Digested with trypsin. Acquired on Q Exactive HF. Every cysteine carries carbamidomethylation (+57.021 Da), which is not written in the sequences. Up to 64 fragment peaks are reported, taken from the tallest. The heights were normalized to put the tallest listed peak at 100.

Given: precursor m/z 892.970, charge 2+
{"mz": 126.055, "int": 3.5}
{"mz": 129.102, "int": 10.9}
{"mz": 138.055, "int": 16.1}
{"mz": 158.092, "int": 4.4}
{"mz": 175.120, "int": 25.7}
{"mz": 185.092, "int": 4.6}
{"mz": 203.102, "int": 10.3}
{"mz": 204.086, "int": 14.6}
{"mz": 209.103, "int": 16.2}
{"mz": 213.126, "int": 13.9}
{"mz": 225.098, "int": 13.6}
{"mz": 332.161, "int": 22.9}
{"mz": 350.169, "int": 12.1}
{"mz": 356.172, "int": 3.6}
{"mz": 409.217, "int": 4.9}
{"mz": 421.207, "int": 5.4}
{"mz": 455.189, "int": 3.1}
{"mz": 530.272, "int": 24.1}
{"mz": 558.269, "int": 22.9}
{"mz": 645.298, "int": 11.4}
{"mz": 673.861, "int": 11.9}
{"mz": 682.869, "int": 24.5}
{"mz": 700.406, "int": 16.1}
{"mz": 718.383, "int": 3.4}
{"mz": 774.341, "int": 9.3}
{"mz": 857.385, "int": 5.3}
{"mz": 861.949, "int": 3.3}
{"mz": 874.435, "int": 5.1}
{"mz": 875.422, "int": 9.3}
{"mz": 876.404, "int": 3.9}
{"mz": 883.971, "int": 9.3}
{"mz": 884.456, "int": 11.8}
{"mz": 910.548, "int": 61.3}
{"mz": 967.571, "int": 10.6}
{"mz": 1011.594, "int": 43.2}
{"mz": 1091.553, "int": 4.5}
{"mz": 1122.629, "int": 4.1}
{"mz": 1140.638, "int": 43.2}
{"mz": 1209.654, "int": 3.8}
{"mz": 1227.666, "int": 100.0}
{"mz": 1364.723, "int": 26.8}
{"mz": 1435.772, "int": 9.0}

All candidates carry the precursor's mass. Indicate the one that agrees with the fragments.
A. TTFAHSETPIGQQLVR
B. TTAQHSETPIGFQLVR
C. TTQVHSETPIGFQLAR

A (TTFAHSETPIGQQLVR). Matching the b and y ions to the spectrum gives 16 for A, 2 for B and 2 for C.

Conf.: almost certain, 99%
Interpreted peaks: 158.09 -> y1-17, 175.12 -> y1, 185.09 -> b2-18, 203.10 -> b2, 209.10 -> AH internal, 225.10 -> HS internal, 332.16 -> b3-18, 350.17 -> b3, 356.17 -> FAH internal, 421.21 -> b4, 455.19 -> HSET internal, 530.27 -> a5, 558.27 -> b5, 645.30 -> b6, 673.86 -> y12-18(2+), 682.87 -> y12(2+), 700.41 -> y6, 718.38 -> y13(2+), 774.34 -> b7, 857.39 -> b8-18, 883.97 -> p-18(2+), 884.46 -> p-17(2+), 910.55 -> y8, 1011.59 -> y9, 1122.63 -> y10-18, 1140.64 -> y10, 1209.65 -> y11-18, 1227.67 -> y11, 1364.72 -> y12, 1435.77 -> y13